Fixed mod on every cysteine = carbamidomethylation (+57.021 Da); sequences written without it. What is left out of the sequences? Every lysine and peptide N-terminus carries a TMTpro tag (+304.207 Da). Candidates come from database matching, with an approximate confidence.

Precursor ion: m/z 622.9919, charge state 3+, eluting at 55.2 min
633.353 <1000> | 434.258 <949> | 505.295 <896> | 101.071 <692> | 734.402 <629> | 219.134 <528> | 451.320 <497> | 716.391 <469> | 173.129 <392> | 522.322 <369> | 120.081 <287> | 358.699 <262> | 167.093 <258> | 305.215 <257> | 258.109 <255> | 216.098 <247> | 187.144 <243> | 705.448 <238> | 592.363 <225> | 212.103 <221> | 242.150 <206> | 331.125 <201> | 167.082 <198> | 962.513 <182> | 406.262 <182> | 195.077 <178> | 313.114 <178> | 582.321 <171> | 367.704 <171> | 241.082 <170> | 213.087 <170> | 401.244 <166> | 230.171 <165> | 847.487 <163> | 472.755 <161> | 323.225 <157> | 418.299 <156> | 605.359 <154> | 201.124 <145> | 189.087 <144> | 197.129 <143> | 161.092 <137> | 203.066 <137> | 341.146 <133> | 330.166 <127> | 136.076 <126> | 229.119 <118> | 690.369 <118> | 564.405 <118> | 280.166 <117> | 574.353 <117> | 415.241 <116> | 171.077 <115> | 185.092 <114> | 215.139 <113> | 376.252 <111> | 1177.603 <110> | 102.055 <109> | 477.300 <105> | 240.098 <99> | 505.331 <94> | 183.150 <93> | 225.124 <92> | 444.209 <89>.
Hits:
#1 EAQTLDSQIQETSI (almost certain)
Mods: only the fixed ones; Formula: C72[13C]7H132N18[15N]2O31; Monoisotopic mass: 1865.9543 Da; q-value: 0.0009; Organism: Homo sapiens; Measured neutral mass: 1865.954 Da; Order not fixed by the main ion series: S7-Q8, I9-T12, S13-I14
Ions assigned: Imm-Q at 101.071 | Imm-E at 102.055 | y2-H2O at 201.124 | y2 at 219.134 | intact tag at 305.215 | int DSQ-H2O at 313.114 | int TLD at 330.166 | int DSQ at 331.125 | a1 at 406.262 | b1 at 434.258 | int LDSQ at 444.209 | a2 at 477.300 | b2 at 505.295 | a3 at 605.359 | b3 at 633.353 | y6 at 690.369 | b4-H2O at 716.391 | b4 at 734.402 | b5 at 847.487 | b6 at 962.513 | b8 at 1177.603

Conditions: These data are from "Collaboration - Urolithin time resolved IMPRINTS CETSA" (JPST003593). The sample was sourced from Homo sapiens. Sample conditions: strain: HEK293; material: cells; fraction: 18. Enzymatic digestion was performed using trypsin. The fragmentation method was HCD, and the measurements were made on Q Exactive.